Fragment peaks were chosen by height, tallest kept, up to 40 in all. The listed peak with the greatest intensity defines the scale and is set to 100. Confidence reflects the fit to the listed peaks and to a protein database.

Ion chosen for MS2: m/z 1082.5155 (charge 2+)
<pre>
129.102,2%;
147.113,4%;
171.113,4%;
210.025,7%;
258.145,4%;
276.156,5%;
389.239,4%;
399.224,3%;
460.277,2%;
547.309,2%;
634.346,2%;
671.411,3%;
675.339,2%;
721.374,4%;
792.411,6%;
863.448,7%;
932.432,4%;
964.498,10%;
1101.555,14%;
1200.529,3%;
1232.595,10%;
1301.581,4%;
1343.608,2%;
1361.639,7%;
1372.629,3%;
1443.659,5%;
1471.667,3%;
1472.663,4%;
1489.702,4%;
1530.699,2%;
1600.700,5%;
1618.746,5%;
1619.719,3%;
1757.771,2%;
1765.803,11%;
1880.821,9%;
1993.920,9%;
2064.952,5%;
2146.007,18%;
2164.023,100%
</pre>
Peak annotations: 147.113 [y1 +K], 276.156 [y2 +E], 389.239 [y3 +L], 460.277 [y4 +A], 547.309 [y5 +S], 634.346 [y6 +S], 721.374 [y7 +S], 792.411 [y8 +A], 863.448 [y9 +A], 964.498 [y10 +T], 1101.555 [y11 +H], 1232.595 [y12 +M], 1361.639 [y13 +E], 1489.702 [y14 +Q], 1618.746 [y15 +E], 1765.803 [y16 +F], 1880.821 [y17 +D], 1993.920 [y18 +L], 2064.952 [y19 +A], 171.113 [b2 +VA], 399.224 [b4 +LD], 675.339 [b6 +FE], 932.432 [b8 +QE], 1200.529 [b10 +MH], 1301.581 [b11 +T], 1372.629 [b12 +A], 1443.659 [b13 +A], 1530.699 [b14 +S], 129.102 [y1-H2O], 258.145 [y2-H2O], 1472.663 [y14-NH3], 1600.700 [b15-NH3], 1757.771 [b17-H2O], 2164.023 [precursor]
Top hit: VALDFEQEMHTAASSSALEK
Conf.: near certain, 99%
Other contenders: nothing close
Modified residues: none
Formula: C92H146N24O34S
Theoretical neutral mass: 2163.0154 Da
Intensity explained: 88%
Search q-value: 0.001
Cleavage: one end was not made by the enzyme

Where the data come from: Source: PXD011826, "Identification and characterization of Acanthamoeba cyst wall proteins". The sample originates from Acanthamoeba castellanii str. Neff. Sample conditions: strain: Neff; material: purified mature cyst walls. The enzyme used for digestion was trypsin.